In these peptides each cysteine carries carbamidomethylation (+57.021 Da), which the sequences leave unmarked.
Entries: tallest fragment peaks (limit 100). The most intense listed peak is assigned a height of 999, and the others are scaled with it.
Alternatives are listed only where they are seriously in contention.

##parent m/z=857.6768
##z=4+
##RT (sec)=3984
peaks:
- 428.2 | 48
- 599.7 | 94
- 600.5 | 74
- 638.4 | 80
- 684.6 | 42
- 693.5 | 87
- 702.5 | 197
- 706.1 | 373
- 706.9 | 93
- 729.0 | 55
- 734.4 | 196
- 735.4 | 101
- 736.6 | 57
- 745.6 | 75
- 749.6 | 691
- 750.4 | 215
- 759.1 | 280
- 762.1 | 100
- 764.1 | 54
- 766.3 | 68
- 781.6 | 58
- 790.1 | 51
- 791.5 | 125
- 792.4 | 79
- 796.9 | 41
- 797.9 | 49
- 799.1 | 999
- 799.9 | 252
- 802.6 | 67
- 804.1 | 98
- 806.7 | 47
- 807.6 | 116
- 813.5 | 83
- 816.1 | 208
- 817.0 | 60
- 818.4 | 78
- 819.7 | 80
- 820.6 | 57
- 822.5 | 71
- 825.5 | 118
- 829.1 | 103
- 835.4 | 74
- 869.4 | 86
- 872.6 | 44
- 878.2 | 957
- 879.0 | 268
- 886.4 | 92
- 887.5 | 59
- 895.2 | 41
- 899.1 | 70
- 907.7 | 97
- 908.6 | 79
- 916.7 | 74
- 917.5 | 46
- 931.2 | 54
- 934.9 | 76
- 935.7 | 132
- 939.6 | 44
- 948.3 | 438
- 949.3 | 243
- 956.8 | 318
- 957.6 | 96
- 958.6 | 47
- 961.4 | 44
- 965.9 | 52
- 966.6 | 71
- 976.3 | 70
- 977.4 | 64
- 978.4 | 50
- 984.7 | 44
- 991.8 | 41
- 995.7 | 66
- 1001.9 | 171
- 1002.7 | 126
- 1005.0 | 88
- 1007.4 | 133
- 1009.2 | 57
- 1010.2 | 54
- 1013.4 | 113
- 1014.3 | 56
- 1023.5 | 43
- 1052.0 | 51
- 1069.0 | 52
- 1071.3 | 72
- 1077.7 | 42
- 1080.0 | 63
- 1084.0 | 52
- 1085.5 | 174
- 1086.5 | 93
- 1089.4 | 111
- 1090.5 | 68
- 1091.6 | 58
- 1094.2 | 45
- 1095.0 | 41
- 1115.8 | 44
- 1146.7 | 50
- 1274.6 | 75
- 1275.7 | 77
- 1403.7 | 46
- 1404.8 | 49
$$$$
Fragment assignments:
799.1: y14^2+
878.2: y16^2+
749.6: y13^2+
948.3: y8
706.1: y12^2+ or b20^3+
956.8: y17^2+
759.1: b14^2+
949.3: y8 13C
702.5: b13^2+
734.4: y6
1085.5: y9
1007.4: y27^3+
935.7: y25^3+
825.5: y15-H2O^2+
1013.4: y18^2+
1089.4: b10
735.4: y6 13C
599.7: y10^2+
1086.5: y9 13C
1274.6: b12
835.4: y7
976.3: b9
1090.5: b10 13C
1404.8: b13 13C
1403.7: b13
1077.7: y19^2+
Candidates, best first:
- SSYASQHSQLGQELR(cit)SAVSPDLHITPIYEGR 0.85
Chemical formula: C148H231N43O51; Monoisotopic mass: 3426.6804 Da; Bond coverage: 15 of 30; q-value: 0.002; Protein match: Plakophilin-4 (Pkp4, Q68FH0); Position in protein: 387-417; Order not fixed by the main ion series: S1-A4, S5-Q6, H7-Q9, G11-Q12, S16-A17, S19-D21, P26-R31

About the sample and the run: The study's record names Mus musculus and Rattus norvegicus. Multi-epitope affinity purifications with many antibodies against synaptic proteins, using solubilized mouse brain membranes, were analysed by label-free MS to map trans-synaptic protein networks; IgG and target-knockout APs serve as negative controls. Knockdown of the tetraspanin T178B in cultured neurons tested its role in the Neurexin-T178-PTPR core module. Experimental condition: material: brain membrane fraction; treatment: affinity purification with anti-NRX1A; method: Orbitrap Elite, CID top10. The protease used was trypsin. The fragments were produced by CID. Fragment masses are of low resolution, good to about 0.5 m/z.